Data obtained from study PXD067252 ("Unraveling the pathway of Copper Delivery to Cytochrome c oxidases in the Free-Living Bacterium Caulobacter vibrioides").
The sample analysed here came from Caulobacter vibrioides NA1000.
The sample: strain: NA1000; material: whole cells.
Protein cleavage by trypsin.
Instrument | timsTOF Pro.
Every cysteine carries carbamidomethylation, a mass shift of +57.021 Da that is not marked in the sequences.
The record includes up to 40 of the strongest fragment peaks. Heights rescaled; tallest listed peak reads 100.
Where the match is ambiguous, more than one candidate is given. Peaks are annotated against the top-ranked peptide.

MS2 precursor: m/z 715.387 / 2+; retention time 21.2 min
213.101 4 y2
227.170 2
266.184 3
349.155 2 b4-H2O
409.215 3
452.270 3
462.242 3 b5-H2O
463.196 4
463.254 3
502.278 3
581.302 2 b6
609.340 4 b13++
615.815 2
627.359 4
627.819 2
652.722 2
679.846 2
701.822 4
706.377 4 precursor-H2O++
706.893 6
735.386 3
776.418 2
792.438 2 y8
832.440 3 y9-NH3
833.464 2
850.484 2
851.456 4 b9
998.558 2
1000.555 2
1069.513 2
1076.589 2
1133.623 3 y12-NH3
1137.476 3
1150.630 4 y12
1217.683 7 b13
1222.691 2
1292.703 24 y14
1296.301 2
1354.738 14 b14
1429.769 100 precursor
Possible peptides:
#1 HAASLTGGRPGVLHG	99%
Modified residues: none; Monoisotopic mass: 1428.7586 Da; Matched intensity: 72%; Protein: Tryptophan synthase beta chain (trpB, P12290); Position in protein: 279-293; Protein's organism: Caulobacter vibrioides; Precursor neutral mass: 1428.759 Da; Termini: one end was not made by the enzyme; Order not shown by the fragments: S4-T6, G8-R9, P10-L13